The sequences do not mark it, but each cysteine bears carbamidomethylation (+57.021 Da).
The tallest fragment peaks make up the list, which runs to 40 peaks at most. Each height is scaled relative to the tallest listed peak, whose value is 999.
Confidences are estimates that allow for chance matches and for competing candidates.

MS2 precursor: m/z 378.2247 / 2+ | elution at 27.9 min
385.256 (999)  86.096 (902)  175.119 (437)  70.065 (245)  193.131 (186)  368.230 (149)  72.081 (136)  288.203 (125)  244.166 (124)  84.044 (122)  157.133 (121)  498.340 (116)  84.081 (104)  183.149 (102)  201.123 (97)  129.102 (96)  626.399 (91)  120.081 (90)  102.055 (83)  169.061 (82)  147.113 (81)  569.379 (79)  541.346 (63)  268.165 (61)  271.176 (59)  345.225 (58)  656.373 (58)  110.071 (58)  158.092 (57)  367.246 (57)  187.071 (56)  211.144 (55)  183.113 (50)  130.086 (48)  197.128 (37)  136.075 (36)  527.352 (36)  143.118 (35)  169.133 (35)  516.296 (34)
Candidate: EGALPLR
Match confidence: 99%
Alternatives: nothing close
Modified residues: none
Chemical formula: C33H58N10O10
Calculated mass: 754.4337 Da
Mass error: +1.5 ppm
Intensity explained: 70%
Bond coverage: 6 of 6
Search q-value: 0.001
Protein: Transmembrane protein (TGME49_226690, S8G627)
Precursor neutral mass: 754.435 Da
Order not fixed by the main ion series: none
Matched peaks: 175.119: y1, 288.203: y2, 385.256: y3, 498.340: y4, 569.379: y5, 626.399: y6, 187.071: b2, 158.092: y1-NH3, 271.176: y2-NH3, 367.246: y3-H2O, 368.230: y3-NH3, 169.061: b2-H2O, 102.055: a1, 183.149: internal LP-CO, 211.144: internal LP, 70.065: imm. P, 84.044: imm. E-H2O, 86.096: imm. L/I

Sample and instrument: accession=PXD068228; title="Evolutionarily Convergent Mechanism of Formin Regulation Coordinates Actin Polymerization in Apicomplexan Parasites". The sample derives from Toxoplasma gondii ME49. Sample conditions: strain: ME49; extract: in-gel tryptic digest. Proteins were subjected to digestion with trypsin. The peptides were measured on Orbitrap Eclipse.